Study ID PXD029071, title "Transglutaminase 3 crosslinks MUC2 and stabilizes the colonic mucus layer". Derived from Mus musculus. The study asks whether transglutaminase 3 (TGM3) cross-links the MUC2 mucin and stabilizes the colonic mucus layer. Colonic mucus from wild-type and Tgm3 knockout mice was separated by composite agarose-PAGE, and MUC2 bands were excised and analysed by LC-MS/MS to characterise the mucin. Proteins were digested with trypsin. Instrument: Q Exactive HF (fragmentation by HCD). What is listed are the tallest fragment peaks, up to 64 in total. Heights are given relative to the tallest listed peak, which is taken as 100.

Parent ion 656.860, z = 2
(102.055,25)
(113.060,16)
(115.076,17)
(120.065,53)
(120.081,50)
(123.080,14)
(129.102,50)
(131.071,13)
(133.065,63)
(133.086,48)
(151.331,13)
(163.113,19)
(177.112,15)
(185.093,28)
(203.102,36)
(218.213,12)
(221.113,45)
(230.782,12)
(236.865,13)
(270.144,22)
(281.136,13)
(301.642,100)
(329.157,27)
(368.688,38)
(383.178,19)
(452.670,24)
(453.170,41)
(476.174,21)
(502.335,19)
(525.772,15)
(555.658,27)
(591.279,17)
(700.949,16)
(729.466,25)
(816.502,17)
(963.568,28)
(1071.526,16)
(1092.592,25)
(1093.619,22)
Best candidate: KLFIGGLSFETT - 99%
PTMs: none
Elemental formula: C62H97N13O18
Matched intensity: 32%
Cleavages seen: 7 of 11
Measured neutral mass: 1311.705 Da
Peptide ends: one end was not made by the enzyme
Peak annotations: 120.065: y1, 221.113: y2, 1071.526: y10, 502.335: b4, 729.466: b7, 816.502: b8, 963.568: b9, 1092.592: b10, 102.055: y1-H2O, 203.102: y2-H2O, 120.081: imm(F)